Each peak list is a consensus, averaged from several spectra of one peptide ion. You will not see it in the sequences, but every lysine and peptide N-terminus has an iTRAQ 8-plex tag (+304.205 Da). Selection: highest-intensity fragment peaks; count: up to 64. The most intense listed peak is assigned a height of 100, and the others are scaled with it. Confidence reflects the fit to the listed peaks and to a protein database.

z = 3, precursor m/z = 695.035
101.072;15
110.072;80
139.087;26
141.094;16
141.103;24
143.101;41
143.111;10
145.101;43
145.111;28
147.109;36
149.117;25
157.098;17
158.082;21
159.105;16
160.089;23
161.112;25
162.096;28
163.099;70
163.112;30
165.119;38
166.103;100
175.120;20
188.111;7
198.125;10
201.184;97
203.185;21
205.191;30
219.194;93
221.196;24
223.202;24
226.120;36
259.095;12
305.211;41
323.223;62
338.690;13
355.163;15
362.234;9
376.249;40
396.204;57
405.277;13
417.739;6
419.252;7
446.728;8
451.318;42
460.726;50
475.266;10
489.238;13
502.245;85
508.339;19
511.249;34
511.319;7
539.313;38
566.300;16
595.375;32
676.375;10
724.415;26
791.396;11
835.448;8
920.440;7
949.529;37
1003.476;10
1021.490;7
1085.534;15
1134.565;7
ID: AYHDETLPQESGK (confidence 99%)
Modifications: only the fixed ones
Elemental formula: C77[13C]14H143N23[15N]2O30
Share of listed intensity explained: 38%
Source protein: Phosphomethylpyrimidine synthase (thiC, P30136)
Species: Escherichia coli
Order not shown by the fragments: P8-Q9
Peaks accounted for: {"101.072": "imm. Q", "110.072": "imm. H", "305.211": "cleaved tag", "338.690": "b3^2+", "355.163": "int(PQE)", "376.249": "b1", "396.204": "b4^2+", "417.739": "y5-18^2+", "451.318": "y1", "460.726": "b5^2+", "475.266": "y6^2+", "502.245": "b6-18^2+", "508.339": "y2", "511.249": "b6^2+", "511.319": "a2", "539.313": "b2", "595.375": "y3", "676.375": "b3", "724.415": "y4", "791.396": "b4", "835.448": "y5-17", "920.440": "b5", "949.529": "y6", "1003.476": "b6-18", "1021.490": "b6", "1134.565": "b7"}

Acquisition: Taxon: Escherichia coli. Fragmented by HCD.